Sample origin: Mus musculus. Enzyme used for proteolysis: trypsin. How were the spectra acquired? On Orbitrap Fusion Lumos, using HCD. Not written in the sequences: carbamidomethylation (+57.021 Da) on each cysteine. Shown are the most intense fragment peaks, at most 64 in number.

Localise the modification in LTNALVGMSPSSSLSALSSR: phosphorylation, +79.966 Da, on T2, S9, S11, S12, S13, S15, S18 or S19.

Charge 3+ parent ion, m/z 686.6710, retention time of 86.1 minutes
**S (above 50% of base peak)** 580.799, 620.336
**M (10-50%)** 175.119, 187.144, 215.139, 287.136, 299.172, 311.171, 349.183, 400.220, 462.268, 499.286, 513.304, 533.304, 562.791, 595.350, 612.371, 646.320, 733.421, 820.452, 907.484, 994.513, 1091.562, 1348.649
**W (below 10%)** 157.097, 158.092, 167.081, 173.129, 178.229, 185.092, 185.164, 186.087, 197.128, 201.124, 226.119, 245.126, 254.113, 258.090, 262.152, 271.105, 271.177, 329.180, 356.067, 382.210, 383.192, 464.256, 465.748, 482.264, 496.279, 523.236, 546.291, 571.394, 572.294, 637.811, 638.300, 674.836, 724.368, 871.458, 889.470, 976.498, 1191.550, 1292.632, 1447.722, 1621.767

Putting the modification on S9 matches y11(2+) at 546.291, y10 at 994.513 and y11 at 1091.562; putting it on S11 does not. The observation of y9 at 907.484, y10 at 994.513 and y11 at 1091.562 is consistent with S9 and inconsistent with S12. On the basis of y8 at 820.452, y9 at 907.484 and y11 at 1091.562, the site that fits is S9, not S13. The modification is assigned to S9: LTNALVGMS(ph)PSSSLSALSSR.

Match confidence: near certain, 99%
Fragment assignments: VG internal (157.097) | y1-17 (158.092) | PS-18 internal (167.081) | SL-28 internal (173.129) | y1 (175.119) | PS internal (185.092) | NA internal (186.087) | a2 (187.144) | b2-18 (197.128) | SL internal (201.124) | b2 (215.139) | y2-17 (245.126) | y2 (262.152) | TNA internal (287.136) | NAL internal (299.172) | b3-18 (311.171) | b3 (329.180) | y3 (349.183) | GMS(ph) internal (356.067) | b4-18 (382.210) | b4-17 (383.192) | b4 (400.220) | y4 (462.268) | b5-17 (496.279) | b5 (513.304) | y5 (533.304) | y11(2+) (546.291) | y12-98(2+) (580.799) | b6-17 (595.350) | b6 (612.371) | y6 (620.336) | y13-98(2+) (646.320) | y14-98(2+) (674.836) | y15-98(2+) (724.368) | y7 (733.421) | y8 (820.452) | y9-18 (889.470) | y9 (907.484) | y10-18 (976.498) | y10 (994.513) | y11 (1091.562) | y14-98 (1348.649) | y15-98 (1447.722)